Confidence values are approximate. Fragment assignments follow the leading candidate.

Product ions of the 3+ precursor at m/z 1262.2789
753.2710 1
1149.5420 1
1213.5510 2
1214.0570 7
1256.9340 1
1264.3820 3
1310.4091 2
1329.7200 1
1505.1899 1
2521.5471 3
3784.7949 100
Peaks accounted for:
1213.5510 b22(2+)
3784.7949 prec
What it could be:
1. NVQAEEM[Oxidation]VEFSSGLKGM[Oxidation]SLNLEPDNVGVVVFGNDK (possible, 60%)
Neutral mass: 3783.815 Da

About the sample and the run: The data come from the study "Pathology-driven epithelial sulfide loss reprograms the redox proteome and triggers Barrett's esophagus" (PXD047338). The biological source of the sample is Homo sapiens. Sample conditions: material: esophageal biopsy. Cleavage enzyme: trypsin. Acquisition was done on timsTOF Pro 2.